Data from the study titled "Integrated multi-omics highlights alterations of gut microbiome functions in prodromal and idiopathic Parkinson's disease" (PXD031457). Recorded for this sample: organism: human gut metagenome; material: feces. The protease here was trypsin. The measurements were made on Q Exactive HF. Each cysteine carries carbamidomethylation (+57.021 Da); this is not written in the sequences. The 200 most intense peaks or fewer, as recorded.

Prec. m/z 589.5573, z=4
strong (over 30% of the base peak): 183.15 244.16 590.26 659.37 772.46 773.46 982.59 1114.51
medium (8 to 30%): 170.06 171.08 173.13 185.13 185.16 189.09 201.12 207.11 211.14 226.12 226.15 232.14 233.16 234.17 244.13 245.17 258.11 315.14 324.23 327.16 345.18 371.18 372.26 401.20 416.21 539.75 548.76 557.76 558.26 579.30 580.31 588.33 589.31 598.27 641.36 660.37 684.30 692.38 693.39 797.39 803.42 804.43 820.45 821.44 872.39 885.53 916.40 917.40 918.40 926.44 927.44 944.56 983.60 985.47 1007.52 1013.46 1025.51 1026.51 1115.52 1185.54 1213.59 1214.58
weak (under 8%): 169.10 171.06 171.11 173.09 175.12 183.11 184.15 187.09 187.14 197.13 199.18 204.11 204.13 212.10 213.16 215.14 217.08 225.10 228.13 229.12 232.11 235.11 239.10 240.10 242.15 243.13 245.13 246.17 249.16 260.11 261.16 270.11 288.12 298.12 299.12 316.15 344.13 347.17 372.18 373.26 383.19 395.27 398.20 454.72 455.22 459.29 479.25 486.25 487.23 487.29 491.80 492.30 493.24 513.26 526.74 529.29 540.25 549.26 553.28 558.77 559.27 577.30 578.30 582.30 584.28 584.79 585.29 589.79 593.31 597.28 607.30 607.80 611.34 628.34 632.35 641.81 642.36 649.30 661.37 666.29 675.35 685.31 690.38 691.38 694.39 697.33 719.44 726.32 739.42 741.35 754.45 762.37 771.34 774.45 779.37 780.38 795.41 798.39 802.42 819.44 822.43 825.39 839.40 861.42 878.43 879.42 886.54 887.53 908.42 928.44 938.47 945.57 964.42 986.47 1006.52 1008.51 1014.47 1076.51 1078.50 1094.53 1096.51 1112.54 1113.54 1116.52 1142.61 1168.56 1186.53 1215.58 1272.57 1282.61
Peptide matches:
* TSSLQSHMLEVCPLIATDKPK [0.99]
PTMs: only the fixed ones | Molecular formula: C101H171N27O33S2 | Bond coverage: 13 of 20 | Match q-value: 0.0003 | Precursor neutral mass: 2354.200 Da
Fragment matches:
171.08	b2-H2O
173.09	int(AT)
173.13	int(SL-CO)
183.11	int(SL-H2O)
183.15	int(PL-CO)
184.15	int(PL-CO) isotope
185.13	int(IA)
189.09	b2
201.12	int(SL)
211.14	int(PL)
215.14	int(LE-CO)
217.08	int(TD)
225.10	int(SH)
226.15	y2-H2O
229.12	int(EV)
232.11	int(VC-CO)
242.15	int(LQ)
243.13	int(LE)
244.13	int(DK)
244.16	y2
245.13	int(ML)
245.17	y2 isotope
246.17	y2 2nd isotope
258.11	b3-H2O
260.11	int(VC)
270.11	int(ATD-H2O)
288.12	int(ATD)
324.23	int(PLI)
327.16	int(TDK-H2O)
345.18	int(TDK)
371.18	b7++
372.26	y3
373.26	y3 isotope
395.27	int(PLIA)
401.20	int(IATD)
416.21	int(SSLQ)
487.29	y4
491.80	y9++
492.30	y9++ isotope
493.24	b9++
548.76	b10-H2O++
549.26	b10-H2O++ isotope
557.76	b10++
558.26	b10++ isotope
558.77	b10++ 2nd isotope
559.27	b10++ 3rd isotope
607.30	b11++
607.80	b11++ isotope
611.34	int(PLIATD)
641.36	y6-H2O
642.36	y6-H2O isotope
659.37	y6
660.37	y6 isotope
661.37	y6 2nd isotope
741.35	b7
754.45	y7-H2O
772.46	y7
773.46	y7 isotope
872.39	b8
885.53	y8
886.54	y8 isotope
926.44	b17-NH3++
982.59	y9
983.60	y9 isotope
985.47	b9
986.47	b9 isotope
1096.51	b10-H2O
1114.51	b10
1115.52	b10 isotope
1116.52	b10 2nd isotope
1142.61	y10
1213.59	b11
1214.58	b11 isotope
1215.58	b11 2nd isotope